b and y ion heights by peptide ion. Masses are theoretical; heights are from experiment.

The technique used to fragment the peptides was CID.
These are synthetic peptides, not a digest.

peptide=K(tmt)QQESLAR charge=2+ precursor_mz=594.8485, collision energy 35
175.119/13 [y(1)]
223.640/1 [y(4)^2+]
246.156/5 [y(2)]
352.190/16 [y(6)^2+]
359.240/9 [y(3)]
372.216/6 [b(4)^2+]
415.732/7 [b(5)^2+]
446.272/100 [y(4)]
472.274/7 [b(6)^2+]
486.324/64 [b(2)]
507.793/8 [b(7)^2+]
575.315/22 [y(5)]
614.382/25 [b(3)]
703.373/11 [y(6)]
743.425/98 [b(4)]
830.457/27 [b(5)]
831.432/19 [y(7)]
943.541/34 [b(6)]
1014.578/73 [b(7)]

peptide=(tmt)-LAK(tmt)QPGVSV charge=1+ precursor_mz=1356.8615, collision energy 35
414.291/2 [b(2)]
771.549/43 [b(3)]
899.608/100 [b(4)]
943.577/5 [y(7)]
996.661/2 [b(5)]
1014.615/8 [y(8)]
1053.682/7 [b(6)]
1152.750/16 [b(7)]
1239.782/5 [b(8)]

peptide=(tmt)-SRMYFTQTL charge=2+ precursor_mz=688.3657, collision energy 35
233.150/3 [y(2)]
317.202/1 [b(1)]
361.208/1 [y(3)]
384.207/2 [b(4)^2+]
457.741/7 [b(5)^2+]
462.256/1 [y(4)]
473.303/3 [b(2)]
508.265/8 [b(6)^2+]
530.268/15 [y(8)^2+]
572.295/44 [b(7)^2+]
604.344/3 [b(3)]
609.324/23 [y(5)]
622.818/100 [b(8)^2+]
767.407/5 [b(4)]
903.428/1 [y(7)]
914.476/9 [b(5)]
1015.523/6 [b(6)]
1059.529/2 [y(8)]
1143.582/13 [b(7)]

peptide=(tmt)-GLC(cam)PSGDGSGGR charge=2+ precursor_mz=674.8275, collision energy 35
287.192/7 [b(1)]
289.162/1 [y(3)]
376.194/7 [y(4)]
400.276/12 [b(2)]
433.215/100 [y(5)]
531.735/4 [y(11)^2+]
548.242/6 [y(6)]
560.306/33 [b(3)]
605.264/4 [y(7)]
657.359/30 [b(4)]
692.296/2 [y(8)]
744.391/7 [b(5)]
789.349/22 [y(9)]
801.413/7 [b(6)]
916.440/98 [b(7)]
949.379/9 [y(10)]
973.461/4 [b(8)]
1060.493/4 [b(9)]
1062.463/3 [y(11)]
1117.515/2 [b(10)]
1174.536/5 [b(11)]

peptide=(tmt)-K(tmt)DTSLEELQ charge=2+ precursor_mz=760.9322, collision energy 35
445.771/2 [b(4)^2+]
502.313/5 [b(5)^2+]
566.834/23 [b(6)^2+]
587.428/2 [b(1)]
631.330/100 [y(5)]
687.898/83 [b(8)^2+]
702.455/10 [b(2)]
819.409/2 [y(7)]
890.535/1 [b(4)]
1003.619/3 [b(5)]
1132.661/4 [b(6)]
1261.704/6 [b(7)]
1374.788/4 [b(8)]

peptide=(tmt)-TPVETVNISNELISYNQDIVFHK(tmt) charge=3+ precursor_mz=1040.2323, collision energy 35
330.705/3 [y(3)^2+]
331.218/16 [b(1)]
376.276/46 [y(1)]
380.239/3 [y(4)^2+]
436.781/12 [y(5)^2+]
494.295/1 [y(6)^2+]
513.335/33 [y(2)]
527.339/13 [b(3)]
558.324/12 [y(7)^2+]
615.346/10 [y(8)^2+]
656.382/20 [b(4)]
660.403/61 [y(3)]
696.877/10 [y(9)^2+]
740.393/48 [y(10)^2+]
757.429/22 [b(5)]
759.471/55 [y(4)]
796.935/13 [y(11)^2+]
853.477/12 [y(12)^2+]
856.498/39 [b(6)]
872.556/22 [y(5)]
917.999/12 [y(13)^2+]
970.541/48 [b(7)]
975.020/7 [y(14)^2+]
987.582/33 [y(6)]
1018.536/25 [y(15)^2+]
1075.078/6 [y(16)^2+]
1083.625/65 [b(8)]
1115.641/14 [y(7)]
1132.100/7 [y(17)^2+]
1170.657/23 [b(9)]
1181.634/1 [y(18)^2+]
1229.684/39 [y(8)]
1232.158/10 [y(19)^2+]
1284.700/6 [b(10)]
1296.679/1 [y(20)^2+]
1372.211/32 [b(22)^2+]
1392.747/28 [y(9)]
1394.740/41 [y(22)^2+]
1413.742/20 [b(11)]
1479.779/100 [y(10)]
1526.826/23 [b(12)]
1592.863/17 [y(11)]
1639.910/62 [b(13)]
1705.948/3 [y(12)]
1726.943/4 [b(14)]
1890.006/4 [b(15)]

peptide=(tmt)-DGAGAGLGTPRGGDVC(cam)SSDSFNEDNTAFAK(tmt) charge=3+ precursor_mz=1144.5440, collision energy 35
345.197/6 [b(1)]
376.276/6 [y(1)]
402.219/3 [b(2)]
447.313/6 [y(2)]
473.256/8 [b(3)]
530.277/4 [b(4)]
591.825/3 [b(11)^2+]
594.381/8 [y(3)]
601.314/7 [b(5)]
648.847/2 [b(13)^2+]
658.336/6 [b(6)]
665.418/9 [y(4)]
706.360/41 [b(14)^2+]
755.894/2 [b(15)^2+]
766.466/9 [y(5)]
771.420/7 [b(7)]
828.441/6 [b(8)]
835.910/5 [b(16)^2+]
837.894/1 [y(13)^2+]
879.426/4 [b(17)^2+]
880.509/32 [y(6)]
881.410/15 [y(14)^2+]
922.942/4 [b(18)^2+]
929.489/10 [b(9)]
961.425/3 [y(15)^2+]
980.455/100 [b(19)^2+]
995.536/11 [y(7)]
1023.971/3 [b(20)^2+]
1026.542/2 [b(10)]
1068.473/5 [y(17)^2+]
1096.984/9 [y(18)^2+]
1124.578/16 [y(8)]
1125.495/9 [y(19)^2+]
1154.527/5 [b(22)^2+]
1182.643/3 [b(11)]
1203.545/2 [y(20)^2+]
1219.048/6 [b(23)^2+]
1238.621/6 [y(9)]
1239.664/4 [b(12)]
1252.072/9 [y(21)^2+]
1276.562/61 [b(24)^2+]
1296.686/2 [b(13)]
1302.595/3 [y(22)^2+]
1331.106/8 [y(23)^2+]
1333.583/9 [b(25)^2+]
1384.107/4 [b(26)^2+]
1385.690/3 [y(10)]
1387.648/4 [y(24)^2+]
1411.713/7 [b(14)]
1416.159/11 [y(25)^2+]
1419.625/8 [b(27)^2+]
1472.722/42 [y(11)]
1480.188/6 [y(27)^2+]
1493.160/2 [b(28)^2+]
1510.781/3 [b(15)]
1515.707/3 [y(28)^2+]
1528.678/6 [b(29)^2+]
1544.217/19 [y(29)^2+]
1587.749/2 [y(12)]
1670.812/1 [b(16)]
1674.781/2 [y(13)]
1757.844/2 [b(17)]
1761.813/1 [y(14)]
1921.844/2 [y(15)]
1959.903/1 [b(19)]

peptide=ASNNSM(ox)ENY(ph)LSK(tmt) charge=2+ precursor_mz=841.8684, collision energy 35
273.119/4 [b(3)]
376.276/44 [y(1)]
387.162/7 [b(4)]
463.308/47 [y(2)]
474.194/7 [b(5)]
531.757/11 [y(6)^2+]
576.392/54 [y(3)]
605.275/5 [y(7)^2+]
621.230/7 [b(6)]
648.791/16 [y(8)^2+]
705.812/25 [y(9)^2+]
750.272/25 [b(7)]
762.834/73 [y(10)^2+]
806.350/47 [y(11)^2+]
819.422/100 [y(4)]
864.315/6 [b(8)]
933.464/33 [y(5)]
1062.507/12 [y(6)]
1107.345/9 [b(9)]
1209.542/17 [y(7)]
1220.429/12 [b(10)]
1296.574/16 [y(8)]
1307.461/12 [b(11)]
1410.617/6 [y(9)]
1524.660/6 [y(10)]

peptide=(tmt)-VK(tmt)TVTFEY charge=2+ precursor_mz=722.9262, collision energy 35
329.239/3 [b(1)]
443.810/15 [b(4)^2+]
494.334/27 [b(5)^2+]
559.240/9 [y(4)]
567.868/24 [b(6)^2+]
632.389/100 [b(7)^2+]
686.497/3 [b(2)]
787.544/2 [b(3)]
886.613/7 [b(4)]
987.660/5 [b(5)]
1116.614/6 [y(7)]
1134.729/2 [b(6)]
1263.771/1 [b(7)]

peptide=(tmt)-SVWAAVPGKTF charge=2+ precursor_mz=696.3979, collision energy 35
267.134/10 [y(2)]
317.202/1 [b(1)]
324.689/1 [y(6)^2+]
360.208/2 [y(7)^2+]
395.229/1 [y(3)]
416.271/7 [b(2)]
452.250/2 [y(4)]
488.766/1 [y(9)^2+]
538.300/6 [y(10)^2+]
549.303/20 [y(5)]
563.335/76 [b(9)^2+]
602.350/3 [b(3)]
613.858/100 [b(10)^2+]
648.372/9 [y(6)]
673.387/6 [b(4)]
940.545/10 [b(7)]
997.567/7 [b(8)]
1125.662/16 [b(9)]
1226.709/2 [b(10)]

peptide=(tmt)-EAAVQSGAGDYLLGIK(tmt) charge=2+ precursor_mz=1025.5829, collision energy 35
359.213/28 [b(1)]
376.276/44 [y(1)]
430.250/41 [b(2)]
489.360/11 [y(2)]
501.287/73 [b(3)]
546.381/63 [y(3)]
600.355/64 [b(4)]
618.363/2 [y(10)^2+]
659.465/37 [y(4)]
728.414/64 [b(5)]
772.549/20 [y(5)]
775.443/1 [y(13)^2+]
815.446/32 [b(6)]
872.468/19 [b(7)]
935.613/100 [y(6)]
943.505/35 [b(8)]
1000.526/10 [b(9)]
1050.640/8 [y(7)]
1107.661/38 [y(8)]
1115.553/92 [b(10)]
1178.698/17 [y(9)]
1235.720/43 [y(10)]
1278.616/22 [b(11)]
1322.752/55 [y(11)]
1391.700/31 [b(12)]
1450.810/28 [y(12)]
1504.785/34 [b(13)]
1549.879/18 [y(13)]
1561.806/16 [b(14)]
1620.916/11 [y(14)]
1674.890/21 [b(15)]
1691.953/13 [y(15)]

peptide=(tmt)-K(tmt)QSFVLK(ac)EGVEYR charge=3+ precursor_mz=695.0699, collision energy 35
294.218/3 [b(1)^2+]
338.182/44 [y(2)]
358.247/12 [b(2)^2+]
376.682/20 [y(6)^2+]
401.763/28 [b(3)^2+]
461.735/60 [y(7)^2+]
467.225/8 [y(3)]
475.297/84 [b(4)^2+]
518.277/3 [y(8)^2+]
524.831/65 [b(5)^2+]
566.293/9 [y(4)]
567.811/11 [y(9)^2+]
581.373/45 [b(6)^2+]
587.428/8 [b(1)]
623.315/64 [y(5)]
641.346/3 [y(10)^2+]
666.426/92 [b(7)^2+]
684.862/8 [y(11)^2+]
715.487/4 [b(2)]
730.948/99 [b(8)^2+]
748.891/16 [y(12)^2+]
752.357/39 [y(6)]
759.458/39 [b(9)^2+]
802.519/5 [b(3)]
808.992/43 [b(10)^2+]
873.514/100 [b(11)^2+]
922.463/44 [y(7)]
949.587/7 [b(4)]
955.045/23 [b(12)^2+]
1035.547/37 [y(8)]
1048.656/16 [b(5)]
1134.615/16 [y(9)]
1161.740/11 [b(6)]
1281.684/6 [y(10)]
1331.845/2 [b(7)]
1368.716/3 [y(11)]
1496.774/3 [y(12)]